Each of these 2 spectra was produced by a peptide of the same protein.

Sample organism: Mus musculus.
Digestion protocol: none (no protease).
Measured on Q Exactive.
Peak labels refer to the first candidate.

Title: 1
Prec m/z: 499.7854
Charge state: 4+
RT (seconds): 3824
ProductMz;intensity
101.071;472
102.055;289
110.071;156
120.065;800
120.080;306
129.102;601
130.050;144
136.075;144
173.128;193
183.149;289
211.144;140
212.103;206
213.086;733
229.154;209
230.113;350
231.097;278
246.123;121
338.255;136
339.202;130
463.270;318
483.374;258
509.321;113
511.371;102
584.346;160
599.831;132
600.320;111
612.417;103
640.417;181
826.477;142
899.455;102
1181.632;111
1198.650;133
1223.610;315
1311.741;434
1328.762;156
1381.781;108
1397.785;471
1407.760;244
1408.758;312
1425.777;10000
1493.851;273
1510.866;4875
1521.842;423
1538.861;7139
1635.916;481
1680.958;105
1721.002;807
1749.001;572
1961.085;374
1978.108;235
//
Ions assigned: 120.065: y1 +T, 511.371: b4, 640.417: b5 +E, 826.477: b7 +GE, 1198.650: b10 +ESR, 599.831: b10++, 1311.741: b11 +I, 1425.777: b12 +N, 1538.861: b13 +L, 1635.916: b14 +P, 1749.001: b15 +I, 102.055: y1-H2O, 230.113: y2-H2O, 231.097: y2-NH3, 1181.632: b10-NH3, 1407.760: b12-H2O, 1408.758: b12-NH3, 1521.842: b13-NH3, 483.374: a4, 612.417: a5, 1397.785: a12, 1510.866: a13, 1721.002: a15, 183.149: internal LP-CO, 211.144: internal LP, 339.202: internal PIQ, 101.071: Q immonium
Possible peptides:
1. RKLLEGEESRINLPIQT: confident

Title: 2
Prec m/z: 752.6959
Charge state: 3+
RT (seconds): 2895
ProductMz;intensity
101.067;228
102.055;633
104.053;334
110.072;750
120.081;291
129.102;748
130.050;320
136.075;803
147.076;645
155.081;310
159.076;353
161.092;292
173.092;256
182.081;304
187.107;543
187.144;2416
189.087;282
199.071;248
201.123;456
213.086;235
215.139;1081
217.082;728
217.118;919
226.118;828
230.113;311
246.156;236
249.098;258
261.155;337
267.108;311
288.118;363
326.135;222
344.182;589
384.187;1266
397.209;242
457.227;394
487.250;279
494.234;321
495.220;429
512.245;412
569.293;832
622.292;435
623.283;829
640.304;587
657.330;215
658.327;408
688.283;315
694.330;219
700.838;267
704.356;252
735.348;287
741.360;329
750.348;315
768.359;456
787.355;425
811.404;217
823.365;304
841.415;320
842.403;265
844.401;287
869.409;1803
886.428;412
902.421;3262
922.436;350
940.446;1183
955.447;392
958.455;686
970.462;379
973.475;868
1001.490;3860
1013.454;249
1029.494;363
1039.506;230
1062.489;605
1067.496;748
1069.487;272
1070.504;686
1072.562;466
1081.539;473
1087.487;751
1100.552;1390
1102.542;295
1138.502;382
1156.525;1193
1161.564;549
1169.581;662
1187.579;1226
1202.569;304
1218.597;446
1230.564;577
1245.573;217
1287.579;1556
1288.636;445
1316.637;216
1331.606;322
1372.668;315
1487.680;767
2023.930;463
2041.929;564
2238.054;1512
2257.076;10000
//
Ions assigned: 384.187: y3 +HEV, 512.245: y4 +Q, 640.304: y5 +Q, 768.359: y6 +Q, 869.409: y7 +T, 940.446: y8 +A, 1069.487: y9 +E, 1156.525: y10 +S, 2041.929: y18, 215.139: b2 +TI, 344.182: b3 +E, 902.421: b8, 1001.490: b9 +V, 1100.552: b10 +V, 1187.579: b11 +S, 1316.637: b12 +E, 694.330: b13++ +A, 494.234: y4-H2O, 495.220: y4-NH3, 622.292: y5-H2O, 623.283: y5-NH3, 750.348: y6-H2O, 922.436: y8-H2O, 1138.502: y10-H2O, 2023.930: y18-H2O, 1169.581: b11-H2O, 187.144: a2, 1072.562: a10, 1288.636: a12, 288.118: internal SEA, 102.055: E immonium, 110.072: H immonium
Possible peptides:
1. TIETRDGEVVSEATQQQHEV: confident

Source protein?
Desmin (Des, P31001).

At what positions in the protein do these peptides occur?
RKLLEGEESRINLPIQT (405-421), TIETRDGEVVSEATQQQHEV (449-468).

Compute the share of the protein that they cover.
37 of 469 residues (8%).